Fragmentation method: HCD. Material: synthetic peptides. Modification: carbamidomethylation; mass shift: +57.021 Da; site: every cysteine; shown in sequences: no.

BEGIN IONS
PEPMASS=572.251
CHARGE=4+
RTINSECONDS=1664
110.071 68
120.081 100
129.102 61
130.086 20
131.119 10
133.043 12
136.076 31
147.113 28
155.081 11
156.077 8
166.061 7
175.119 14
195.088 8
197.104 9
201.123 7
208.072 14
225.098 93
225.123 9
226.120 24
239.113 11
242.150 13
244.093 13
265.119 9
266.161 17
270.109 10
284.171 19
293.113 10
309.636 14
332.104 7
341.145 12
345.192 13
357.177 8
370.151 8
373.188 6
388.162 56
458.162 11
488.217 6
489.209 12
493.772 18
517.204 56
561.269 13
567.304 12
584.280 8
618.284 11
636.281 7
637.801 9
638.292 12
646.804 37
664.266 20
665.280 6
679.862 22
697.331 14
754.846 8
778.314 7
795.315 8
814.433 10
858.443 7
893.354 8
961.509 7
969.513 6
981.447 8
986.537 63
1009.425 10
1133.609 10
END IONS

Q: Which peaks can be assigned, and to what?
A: 147.113: y1 +K, 284.171: y2 +H, 814.433: y6, 961.509: y7 +F, 561.269: y8²⁺ +C, 618.284: y9²⁺ +N, 646.804: y10²⁺ +G, 697.331: y11²⁺ +T, 754.846: y12²⁺ +D, 225.098: b2 +SH, 388.162: b3 +Y, 517.204: b4 +E, 664.266: b5 +F, 778.314: b6 +N, 893.354: b7 +D, 129.102: y1-H2O, 130.086: y1-NH3, 266.161: y2-H2O, 637.801: y10-H2O²⁺, 638.292: y10-NH3²⁺, 370.151: b3-H2O, 197.104: a2, 489.209: a4, 636.281: a5, 239.113: internal-TH, 265.119: internal-YE-CO, 293.113: internal-YE, 332.104: internal-GNC, 110.071: immonium H, 120.081: immonium F, 133.043: immonium C(cam), 136.076: immonium Y

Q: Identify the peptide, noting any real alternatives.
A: SHYEFNDTGNCFCRITHK - 0.99

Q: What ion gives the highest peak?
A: At m/z 120.081: immonium F, corresponding to the immonium ion of phenylalanine.

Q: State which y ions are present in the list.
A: y1, y2, y6, y7, y8, y9, y10, y11 and y12.

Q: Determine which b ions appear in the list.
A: b2, b3, b4, b5, b6 and b7.